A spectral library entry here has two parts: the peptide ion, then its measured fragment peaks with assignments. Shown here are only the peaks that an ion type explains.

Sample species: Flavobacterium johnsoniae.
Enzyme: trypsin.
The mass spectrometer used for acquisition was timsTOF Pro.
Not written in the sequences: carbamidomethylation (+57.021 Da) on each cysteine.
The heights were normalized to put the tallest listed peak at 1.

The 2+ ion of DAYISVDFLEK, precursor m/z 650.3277
[
258.141 <0.03> "y2-H2O"
350.135 <0.21> "b3"
389.242 <0.03> "y3"
415.217 <0.03> "internal-ISVD"
463.221 <0.06> "b4"
536.312 <0.10> "y4"
750.401 <0.19> "y6"
837.437 <1.00> "y7"
950.519 <0.39> "y8"
1113.599 <0.03> "y9"
]
Match probability: 0.99

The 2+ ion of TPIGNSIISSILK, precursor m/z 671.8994
[
369.214 <0.02> "b4"
460.312 <0.03> "y4"
547.340 <0.05> "y5"
553.262 <0.02> "b6-NH3"
660.427 <0.04> "y6"
663.389 <0.04> "p-NH3²⁺"
866.455 <0.01> "b9-NH3"
974.577 <0.03> "y9"
1031.617 <0.10> "y10"
1083.598 <0.03> "b11"
1223.714 <0.02> "y12-H2O"
1241.747 <0.21> "y12"
1342.792 <1.00> "p"
]
Match probability: 0.99